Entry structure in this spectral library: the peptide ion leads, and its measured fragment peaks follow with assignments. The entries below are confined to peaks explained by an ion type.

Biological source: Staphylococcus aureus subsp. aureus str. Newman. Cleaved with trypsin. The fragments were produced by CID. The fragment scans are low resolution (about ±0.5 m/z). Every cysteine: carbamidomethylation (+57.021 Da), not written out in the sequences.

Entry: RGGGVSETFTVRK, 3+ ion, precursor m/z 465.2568
325.7 [379] (y5^2),
376.3 [693] (y6^2),
402.3 [313] (y3),
427.2 [650] (b5),
428.4 [183] (b5 isotope),
437.3 [145] (b9-18^2),
440.8 [144] (y7^2),
484.3 [159] (y8^2),
496.3 [286] (b6-18),
503.4 [999] (y4),
504.4 [206] (y4 isotope),
514.3 [351] (b6),
615.5 [164] (b12-18^2),
624.5 [590] (b12^2),
643.4 [934] (b7),
644.3 [221] (b7 isotope),
650.4 [734] (y5),
651.4 [204] (y5 isotope),
726.4 [226] (b8-18),
744.4 [404] (b8),
751.6 [358] (y6)
Probability: 0.99

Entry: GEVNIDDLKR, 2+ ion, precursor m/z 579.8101
416.2 [144] (y3),
437.3 [362] (y7^2),
486.8 [999] (y8^2),
513.3 [214] (b5),
531.3 [284] (y4),
570.6 [817] (precursor-18^2),
628.4 [128] (b6 or y5-18),
646.4 [865] (y5),
759.5 [398] (y6),
856.5 [238] (b8 or y7-17),
873.5 [618] (y7),
972.7 [137] (y8)
Probability: 0.99

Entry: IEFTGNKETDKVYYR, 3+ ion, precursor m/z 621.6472
215.2 [42] (a2),
243.1 [39] (b2),
364.8 [23] (y5^2),
473.0 [42] (y7^2),
501.3 [66] (y3),
541.1 [363] (y13^3),
584.2 [86] (y14^3),
600.4 [84] (y4),
658.6 [20] (y10^2),
687.0 [122] (y11^2),
737.6 [247] (y12^2),
802.2 [148] (y13-18^2 or y13-17^2),
811.2 [999] (y13^2),
875.6 [200] (y14^2),
919.5 [16] (b8),
1135.6 [20] (b10)
Probability: 0.99

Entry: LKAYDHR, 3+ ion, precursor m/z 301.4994
136.0 [26] (immonium Y),
156.5 [102] (y2^2),
175.1 [52] (y1),
242.2 [61] (b2),
312.2 [200] (y2),
331.2 [999] (y5^2),
386.4 [202] (y6-18^2),
395.3 [537] (y6^2),
427.3 [98] (y3),
590.4 [27] (y4)
Probability: 0.99

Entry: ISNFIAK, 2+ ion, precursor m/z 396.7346
147.1 [26] (y1),
173.1 [103] (a2),
201.1 [145] (b2),
218.1 [50] (y2),
331.3 [35] (y3),
387.7 [541] (precursor-18^2),
462.3 [35] (b4),
478.4 [79] (y4),
557.4 [76] (b5-18),
592.4 [812] (y5),
629.4 [24] (b6-17),
661.4 [52] (y6-18),
679.4 [999] (y6)
Probability: 0.99